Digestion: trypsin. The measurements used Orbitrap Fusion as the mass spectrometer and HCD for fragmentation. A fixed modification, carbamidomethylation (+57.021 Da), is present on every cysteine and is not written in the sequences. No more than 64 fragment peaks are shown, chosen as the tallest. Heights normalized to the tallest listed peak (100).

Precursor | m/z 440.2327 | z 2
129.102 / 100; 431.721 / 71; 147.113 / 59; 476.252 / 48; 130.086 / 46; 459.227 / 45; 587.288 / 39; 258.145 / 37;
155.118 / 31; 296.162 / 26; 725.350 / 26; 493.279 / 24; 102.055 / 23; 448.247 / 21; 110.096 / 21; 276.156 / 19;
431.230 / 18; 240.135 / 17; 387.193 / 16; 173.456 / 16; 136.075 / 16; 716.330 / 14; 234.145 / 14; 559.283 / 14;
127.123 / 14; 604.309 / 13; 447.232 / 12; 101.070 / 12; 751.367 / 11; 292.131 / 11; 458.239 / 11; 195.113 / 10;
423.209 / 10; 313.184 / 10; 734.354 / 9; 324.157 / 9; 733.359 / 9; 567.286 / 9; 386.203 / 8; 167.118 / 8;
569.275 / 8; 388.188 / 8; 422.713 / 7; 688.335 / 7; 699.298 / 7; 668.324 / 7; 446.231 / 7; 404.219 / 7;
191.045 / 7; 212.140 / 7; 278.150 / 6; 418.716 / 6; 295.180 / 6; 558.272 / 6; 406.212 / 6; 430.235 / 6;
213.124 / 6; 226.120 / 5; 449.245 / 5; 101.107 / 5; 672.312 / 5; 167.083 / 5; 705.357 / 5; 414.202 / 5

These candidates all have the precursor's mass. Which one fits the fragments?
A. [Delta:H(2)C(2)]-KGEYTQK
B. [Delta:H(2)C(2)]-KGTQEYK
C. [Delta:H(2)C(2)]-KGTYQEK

C. Matches among the b and y ions: 6 for A, 8 for B and 12 for C.

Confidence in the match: 0.90
Explained peaks:
- y1 +K, 147.113
- y2 +E, 276.156
- y3 +Q, 404.219
- y4 +Y, 567.286
- y5 +T, 668.324
- y6 +G, 725.350
- b1 +[Delta:H(2)C(2)]-K, 155.118
- b2 +G, 212.140
- b3 +T, 313.184
- b4 +Y, 476.252
- b5 +Q, 604.309
- b6 +E, 733.359
- y1-H2O, 129.102
- y1-NH3, 130.086
- y2-H2O, 258.145
- y3-H2O, 386.203
- y3-NH3, 387.193
- b2-NH3, 195.113
- b3-H2O, 295.180
- b3-NH3, 296.162
- b4-H2O, 458.239
- b4-NH3, 459.227
- b5-NH3, 587.288
- b6-NH3, 716.330
- a1, 127.123
- a6, 705.357
- precursor-H2O++, 431.230
- precursor-NH3++, 431.721
- internal YQ, 292.131
- immonium Q, 101.070
- immonium K, 101.107
- immonium E, 102.055
- immonium Y, 136.075